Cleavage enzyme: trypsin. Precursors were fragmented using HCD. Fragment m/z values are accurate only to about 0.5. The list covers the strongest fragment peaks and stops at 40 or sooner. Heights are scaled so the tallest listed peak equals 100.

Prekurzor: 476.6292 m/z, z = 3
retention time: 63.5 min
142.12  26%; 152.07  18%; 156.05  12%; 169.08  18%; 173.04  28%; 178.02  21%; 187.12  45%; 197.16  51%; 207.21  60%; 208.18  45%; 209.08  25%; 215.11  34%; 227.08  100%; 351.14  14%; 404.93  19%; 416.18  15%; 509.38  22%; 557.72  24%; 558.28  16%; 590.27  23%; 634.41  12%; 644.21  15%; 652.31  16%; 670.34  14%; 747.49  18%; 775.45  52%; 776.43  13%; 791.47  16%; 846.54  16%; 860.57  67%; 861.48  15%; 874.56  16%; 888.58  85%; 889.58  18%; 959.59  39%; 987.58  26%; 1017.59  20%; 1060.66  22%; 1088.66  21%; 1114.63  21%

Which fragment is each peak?
227.08 [y2 +HA] | 1017.59 [y9] | 509.38 [y9++] | 1114.63 [y10 +P] | 557.72 [y10++] | 215.11 [b2 +LT] | 874.56 [b8] | 1088.66 [b10 +TL] | 670.34 [b12++ +LH] | 187.12 [a2]

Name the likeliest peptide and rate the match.
LTVPPRPLTLLHA
Confidence: 0.99
Alternatives: none

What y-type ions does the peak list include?
y2, y9 and y10.

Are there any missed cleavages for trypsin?
No missed cleavages.

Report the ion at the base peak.
The ion y2 accounts for m/z 227.08: the last 2 residues (HA), charge 1+.